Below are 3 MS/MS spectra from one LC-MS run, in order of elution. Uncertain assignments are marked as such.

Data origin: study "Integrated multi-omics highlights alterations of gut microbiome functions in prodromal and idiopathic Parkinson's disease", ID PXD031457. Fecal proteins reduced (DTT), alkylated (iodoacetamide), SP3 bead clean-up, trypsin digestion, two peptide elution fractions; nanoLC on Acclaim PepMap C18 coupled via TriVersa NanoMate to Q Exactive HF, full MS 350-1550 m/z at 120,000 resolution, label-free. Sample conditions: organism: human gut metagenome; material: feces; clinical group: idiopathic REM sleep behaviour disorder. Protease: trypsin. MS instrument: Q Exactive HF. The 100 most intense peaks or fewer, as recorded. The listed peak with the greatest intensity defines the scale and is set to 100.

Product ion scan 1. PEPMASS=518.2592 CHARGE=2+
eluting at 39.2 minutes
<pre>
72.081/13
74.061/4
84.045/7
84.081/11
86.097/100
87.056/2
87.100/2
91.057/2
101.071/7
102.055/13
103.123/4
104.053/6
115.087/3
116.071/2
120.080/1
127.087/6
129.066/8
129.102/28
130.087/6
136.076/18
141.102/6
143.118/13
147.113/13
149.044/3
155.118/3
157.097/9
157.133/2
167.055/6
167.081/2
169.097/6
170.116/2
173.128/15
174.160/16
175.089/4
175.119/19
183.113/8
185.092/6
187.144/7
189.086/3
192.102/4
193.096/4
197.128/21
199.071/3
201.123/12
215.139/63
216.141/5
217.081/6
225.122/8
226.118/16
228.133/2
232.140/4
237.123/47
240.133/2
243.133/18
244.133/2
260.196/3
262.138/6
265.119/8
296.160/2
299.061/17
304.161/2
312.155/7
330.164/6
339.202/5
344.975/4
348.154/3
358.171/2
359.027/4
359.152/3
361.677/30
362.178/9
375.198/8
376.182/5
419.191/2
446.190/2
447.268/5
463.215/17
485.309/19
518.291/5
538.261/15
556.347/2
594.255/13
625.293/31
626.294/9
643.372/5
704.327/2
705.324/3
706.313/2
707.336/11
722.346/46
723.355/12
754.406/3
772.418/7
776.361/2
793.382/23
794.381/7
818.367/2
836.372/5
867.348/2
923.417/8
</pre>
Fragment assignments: none
Candidates, best first: not identified

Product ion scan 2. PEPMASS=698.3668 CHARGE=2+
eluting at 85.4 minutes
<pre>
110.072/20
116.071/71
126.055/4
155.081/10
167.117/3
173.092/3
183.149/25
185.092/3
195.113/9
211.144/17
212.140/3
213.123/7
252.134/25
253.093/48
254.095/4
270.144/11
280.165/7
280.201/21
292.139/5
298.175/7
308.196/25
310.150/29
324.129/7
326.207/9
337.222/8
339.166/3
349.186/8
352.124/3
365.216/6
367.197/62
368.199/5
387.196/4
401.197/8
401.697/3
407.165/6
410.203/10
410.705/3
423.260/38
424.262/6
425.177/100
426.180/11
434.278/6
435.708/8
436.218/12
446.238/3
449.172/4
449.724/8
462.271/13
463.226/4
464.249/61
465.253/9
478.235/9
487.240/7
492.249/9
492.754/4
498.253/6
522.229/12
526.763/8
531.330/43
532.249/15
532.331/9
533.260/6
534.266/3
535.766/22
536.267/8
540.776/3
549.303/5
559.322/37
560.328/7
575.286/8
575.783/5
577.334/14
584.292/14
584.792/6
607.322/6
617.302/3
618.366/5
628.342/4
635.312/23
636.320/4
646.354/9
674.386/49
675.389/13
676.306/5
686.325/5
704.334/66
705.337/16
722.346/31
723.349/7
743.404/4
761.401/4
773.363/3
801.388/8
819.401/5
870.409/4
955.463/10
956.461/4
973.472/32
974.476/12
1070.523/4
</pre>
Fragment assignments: none
Candidates, best first: not identified

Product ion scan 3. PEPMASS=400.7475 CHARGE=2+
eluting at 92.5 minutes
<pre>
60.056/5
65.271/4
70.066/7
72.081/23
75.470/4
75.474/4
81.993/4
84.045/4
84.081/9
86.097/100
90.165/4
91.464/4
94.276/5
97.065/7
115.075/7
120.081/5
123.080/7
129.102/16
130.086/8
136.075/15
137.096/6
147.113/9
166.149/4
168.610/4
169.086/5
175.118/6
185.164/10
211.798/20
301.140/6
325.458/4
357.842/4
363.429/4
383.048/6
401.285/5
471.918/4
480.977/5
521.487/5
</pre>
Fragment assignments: none
Candidates, best first: unknown